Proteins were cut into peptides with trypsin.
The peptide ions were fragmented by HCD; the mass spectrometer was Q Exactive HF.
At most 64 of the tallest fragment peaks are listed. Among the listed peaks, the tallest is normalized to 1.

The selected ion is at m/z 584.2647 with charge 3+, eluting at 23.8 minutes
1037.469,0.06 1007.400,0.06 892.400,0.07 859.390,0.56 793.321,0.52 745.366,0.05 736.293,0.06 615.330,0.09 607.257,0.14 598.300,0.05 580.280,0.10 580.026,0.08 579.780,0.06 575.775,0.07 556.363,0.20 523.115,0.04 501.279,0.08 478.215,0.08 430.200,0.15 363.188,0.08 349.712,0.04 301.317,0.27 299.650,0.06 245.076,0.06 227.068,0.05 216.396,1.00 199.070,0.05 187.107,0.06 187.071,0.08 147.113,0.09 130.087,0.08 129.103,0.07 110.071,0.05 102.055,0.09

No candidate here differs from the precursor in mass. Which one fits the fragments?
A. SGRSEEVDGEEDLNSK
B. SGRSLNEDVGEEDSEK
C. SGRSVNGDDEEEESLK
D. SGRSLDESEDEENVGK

SGRSLNEDVGEEDSEK, labeled B. Matching b and y ions: 1 for A, 11 for B, 1 for C and 2 for D.

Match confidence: confident, 99%
Peak assignments:
  147.113 y1+
  363.188 y3+
  478.215 y4+
  607.257 y5+
  736.293 y6+
  793.321 y7+
  892.400 y8+
  501.279 b5+
  615.330 b6+
  859.390 b8+
  430.200 b8++
  129.103 y1-H2O+
  130.087 y1-NH3+
  598.300 b6-NH3+
  299.650 b6-NH3++
  187.071 internal GE
  227.068 internal ED-H2O
  245.076 internal ED
  102.055 imm. E